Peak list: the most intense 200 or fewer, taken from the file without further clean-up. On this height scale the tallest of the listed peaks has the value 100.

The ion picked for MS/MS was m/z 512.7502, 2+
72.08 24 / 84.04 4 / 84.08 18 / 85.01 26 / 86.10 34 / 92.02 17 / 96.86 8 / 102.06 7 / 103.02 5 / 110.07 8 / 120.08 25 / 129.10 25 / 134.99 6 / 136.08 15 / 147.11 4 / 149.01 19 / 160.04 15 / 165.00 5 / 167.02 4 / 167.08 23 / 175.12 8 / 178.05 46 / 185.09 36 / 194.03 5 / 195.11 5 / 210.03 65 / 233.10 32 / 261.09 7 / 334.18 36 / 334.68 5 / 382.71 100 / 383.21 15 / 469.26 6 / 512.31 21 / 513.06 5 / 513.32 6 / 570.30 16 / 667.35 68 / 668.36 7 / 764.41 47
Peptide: EMPPTFFR
Confidence: 99%
Modifications: none
Molecular formula: C48H69N11O12S
Share of listed intensity explained: 47%
Bond coverage: 5 of 7
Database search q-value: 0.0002
Residues the ladder does not order: E1-M2
Fragment ions:
m/z 175.12: y1
m/z 469.26: y3
m/z 570.30: y4
m/z 667.35: y5
m/z 334.18: y5 2+
m/z 764.41: y6
m/z 382.71: y6 2+
m/z 261.09: b2
m/z 102.06: a1
m/z 233.10: a2
m/z 195.11: internal PP
m/z 84.04: Imm-E-H2O
m/z 120.08: Imm-F
m/z 334.68: y5 2+ isotope
m/z 383.21: y6 2+ isotope
m/z 668.36: y5 isotope

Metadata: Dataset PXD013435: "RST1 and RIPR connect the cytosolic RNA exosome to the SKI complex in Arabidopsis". Species: Arabidopsis thaliana. Flower buds lysed in Tris/NaCl/Triton buffer; anti-GFP (or anti-HA control) magnetic microbead IP on MACS columns; on-bead elution, trypsin digestion; nanoLC-MS/MS on EASY-nLC 1000 with Q Exactive Plus. Recorded for this sample: strain: Col-0; material: flower buds. The enzyme used for digestion was trypsin.